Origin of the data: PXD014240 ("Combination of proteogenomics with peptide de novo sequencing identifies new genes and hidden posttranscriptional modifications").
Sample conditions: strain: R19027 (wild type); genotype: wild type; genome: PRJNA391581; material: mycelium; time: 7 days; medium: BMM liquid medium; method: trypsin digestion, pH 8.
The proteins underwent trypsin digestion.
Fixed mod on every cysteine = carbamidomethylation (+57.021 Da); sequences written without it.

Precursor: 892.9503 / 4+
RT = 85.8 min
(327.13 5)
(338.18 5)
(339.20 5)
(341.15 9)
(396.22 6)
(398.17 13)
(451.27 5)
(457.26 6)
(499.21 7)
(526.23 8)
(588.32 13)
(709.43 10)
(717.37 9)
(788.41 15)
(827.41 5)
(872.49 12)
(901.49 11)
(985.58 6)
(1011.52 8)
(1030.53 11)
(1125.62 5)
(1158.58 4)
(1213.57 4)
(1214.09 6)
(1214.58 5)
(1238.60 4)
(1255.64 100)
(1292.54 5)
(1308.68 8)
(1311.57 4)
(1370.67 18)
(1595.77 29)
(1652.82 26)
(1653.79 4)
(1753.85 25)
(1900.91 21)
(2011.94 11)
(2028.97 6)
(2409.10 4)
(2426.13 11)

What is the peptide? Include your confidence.
- GPIQTLVYIGTPDNAQFTGPQDPQELAEHIYR, secure, 99%

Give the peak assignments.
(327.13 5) internal PDN
(338.18 5) y2
(339.20 5) internal PIQ
(341.15 9) internal PQD
(396.22 6) b4
(398.17 13) internal PDNA
(451.27 5) y3
(457.26 6) ?
(499.21 7) ?
(526.23 8) internal PDNAQ
(588.32 13) y4
(709.43 10) b7
(717.37 9) y5
(788.41 15) y6
(827.41 5) ?
(872.49 12) b8
(901.49 11) y7
(985.58 6) b9
(1011.52 8) ?
(1030.53 11) y8
(1125.62 5) b11-H2O
(1158.58 4) y9
(1213.57 4) y21^2
(1214.09 6) ?
(1214.58 5) ?
(1238.60 4) y10-NH3
(1255.64 100) y10
(1292.54 5) ?
(1308.68 8) ?
(1311.57 4) ?
(1370.67 18) y11
(1595.77 29) y13
(1652.82 26) y14
(1653.79 4) ?
(1753.85 25) y15
(1900.91 21) y16
(2011.94 11) y17-NH3
(2028.97 6) y17
(2409.10 4) y21-NH3
(2426.13 11) y21

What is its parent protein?
glutathione-specific gamma-glutamylcyclotransferase (SMACR_04281, A0A8S9A1N4), residues 107 to 138.